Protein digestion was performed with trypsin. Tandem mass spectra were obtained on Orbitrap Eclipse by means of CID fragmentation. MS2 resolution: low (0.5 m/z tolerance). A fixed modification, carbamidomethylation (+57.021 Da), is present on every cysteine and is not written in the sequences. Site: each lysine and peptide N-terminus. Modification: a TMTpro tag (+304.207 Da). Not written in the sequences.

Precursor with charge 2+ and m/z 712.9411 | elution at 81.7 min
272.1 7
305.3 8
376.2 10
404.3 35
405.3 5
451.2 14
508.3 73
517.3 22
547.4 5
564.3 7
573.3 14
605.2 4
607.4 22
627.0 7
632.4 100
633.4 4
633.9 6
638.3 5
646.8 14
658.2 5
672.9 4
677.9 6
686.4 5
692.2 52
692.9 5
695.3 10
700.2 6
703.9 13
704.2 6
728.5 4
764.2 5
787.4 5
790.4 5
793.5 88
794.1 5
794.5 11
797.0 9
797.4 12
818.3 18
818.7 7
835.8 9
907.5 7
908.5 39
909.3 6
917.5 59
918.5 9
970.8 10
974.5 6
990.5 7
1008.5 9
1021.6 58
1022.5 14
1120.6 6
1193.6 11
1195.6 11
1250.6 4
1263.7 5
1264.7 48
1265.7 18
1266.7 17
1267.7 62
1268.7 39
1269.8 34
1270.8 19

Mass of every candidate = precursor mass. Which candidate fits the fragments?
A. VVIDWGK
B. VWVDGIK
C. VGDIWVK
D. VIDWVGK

D fits best.

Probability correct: 0.99
Fragment matches:
- 376.2: a1
- 404.3: b1
- 405.3: b1+i
- 451.2: y1
- 508.3: y2
- 517.3: b2
- 607.4: y3
- 632.4: b3
- 633.4: b3+i
- 703.9: precursor-H2O^2
- 790.4: a4
- 793.5: y4
- 818.3: b4
- 908.5: y5
- 909.3: y5+i
- 917.5: b5
- 918.5: b5+i
- 974.5: b6
- 1021.6: y6
- 1022.5: y6+i